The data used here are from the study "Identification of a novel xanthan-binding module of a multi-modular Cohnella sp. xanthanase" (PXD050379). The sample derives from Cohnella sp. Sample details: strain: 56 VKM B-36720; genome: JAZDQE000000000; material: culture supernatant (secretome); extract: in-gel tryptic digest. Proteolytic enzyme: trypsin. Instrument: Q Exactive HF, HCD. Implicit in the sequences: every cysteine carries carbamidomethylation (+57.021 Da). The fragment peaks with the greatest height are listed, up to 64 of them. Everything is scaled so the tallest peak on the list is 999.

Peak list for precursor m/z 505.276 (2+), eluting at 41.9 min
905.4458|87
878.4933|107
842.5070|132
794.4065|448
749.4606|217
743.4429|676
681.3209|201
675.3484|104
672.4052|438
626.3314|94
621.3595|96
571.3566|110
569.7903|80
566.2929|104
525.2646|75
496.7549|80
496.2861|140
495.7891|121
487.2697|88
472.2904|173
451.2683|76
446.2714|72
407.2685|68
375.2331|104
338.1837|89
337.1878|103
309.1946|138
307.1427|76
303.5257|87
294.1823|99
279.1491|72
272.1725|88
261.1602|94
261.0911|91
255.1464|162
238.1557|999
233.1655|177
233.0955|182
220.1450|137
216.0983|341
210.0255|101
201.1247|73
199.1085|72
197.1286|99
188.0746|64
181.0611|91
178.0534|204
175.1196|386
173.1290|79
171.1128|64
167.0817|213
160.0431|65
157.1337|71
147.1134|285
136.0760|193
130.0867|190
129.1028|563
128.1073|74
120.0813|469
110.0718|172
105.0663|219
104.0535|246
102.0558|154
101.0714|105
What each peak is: 102.0558 is immonium E | 104.0535 is immonium M | 120.0813 is immonium F | 129.1028 is y1-H2O | 130.0867 is y1-NH3 | 147.1134 is y1 | 233.0955 is a2 | 261.0911 is b2 | 294.1823 is y2 | 375.2331 is y6^2 | 407.2685 is y3 | 496.7549 is p-NH3^2 | 621.3595 is y5 | 749.4606 is y6 | 878.4933 is y7
Best candidate: MEKVDIFK
Conf.: high
PTMs: none | Elemental formula: C46H76N10O13S | Bonds covered: 6 of 7 | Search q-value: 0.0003 | Precursor neutral mass: 1008.537 Da | Order not shown by the fragments: V4-D5